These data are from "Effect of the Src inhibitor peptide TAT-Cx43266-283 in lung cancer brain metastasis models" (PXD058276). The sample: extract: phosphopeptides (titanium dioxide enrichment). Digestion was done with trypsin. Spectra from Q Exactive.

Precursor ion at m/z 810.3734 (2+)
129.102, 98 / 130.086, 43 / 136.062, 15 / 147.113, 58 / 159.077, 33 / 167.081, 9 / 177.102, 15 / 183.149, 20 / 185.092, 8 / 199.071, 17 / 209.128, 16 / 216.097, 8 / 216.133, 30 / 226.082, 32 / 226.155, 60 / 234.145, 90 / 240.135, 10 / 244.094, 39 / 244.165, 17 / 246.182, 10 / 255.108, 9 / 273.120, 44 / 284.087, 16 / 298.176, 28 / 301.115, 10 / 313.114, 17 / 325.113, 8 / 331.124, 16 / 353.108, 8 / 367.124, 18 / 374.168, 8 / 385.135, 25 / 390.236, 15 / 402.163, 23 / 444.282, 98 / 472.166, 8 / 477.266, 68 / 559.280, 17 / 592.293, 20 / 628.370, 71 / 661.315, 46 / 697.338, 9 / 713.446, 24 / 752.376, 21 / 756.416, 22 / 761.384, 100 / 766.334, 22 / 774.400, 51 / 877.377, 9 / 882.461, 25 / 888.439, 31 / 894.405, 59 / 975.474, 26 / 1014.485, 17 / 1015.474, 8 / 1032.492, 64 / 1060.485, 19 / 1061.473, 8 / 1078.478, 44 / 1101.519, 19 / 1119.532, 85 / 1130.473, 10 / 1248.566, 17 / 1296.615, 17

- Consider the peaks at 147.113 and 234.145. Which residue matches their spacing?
  The two peaks differ by 87.032; this matches serine (S), residue mass 87.032.

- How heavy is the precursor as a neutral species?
  Neutral mass: 1618.732 Da; formula: (m/z − 1.00728) × 2.

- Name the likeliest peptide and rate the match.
  KPGNNEGS(+79.97)GAPSPLSK, firm, 98%

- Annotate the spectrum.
  129.10 -> y1-H2O; 130.09 -> y1-NH3; 147.11 -> y1; 167.08 -> internal PS-H2O; 185.09 -> internal PS; 209.13 -> b2-NH3; 216.10 -> internal NE-CO; 216.13 -> y2-H2O; 226.08 -> internal NE-H2O; 226.16 -> b2; 234.15 -> y2; 244.09 -> internal NE; 298.18 -> internal SPL; 301.12 -> internal NEG; 444.28 -> y4; 628.37 -> y6; 761.38 -> p-H3PO4²⁺; 882.46 -> y10-H3PO4; 894.41 -> b10-H3PO4; 1296.62 -> y14-H3PO4

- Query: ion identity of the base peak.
  m/z: 761.384 | Ion: p-H3PO4²⁺ | Description: the whole peptide after loss of phosphoric acid

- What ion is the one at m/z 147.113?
  The signal at m/z 147.113 corresponds to y1, namely the last residue (K), charge 1+.

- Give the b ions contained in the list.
  b2.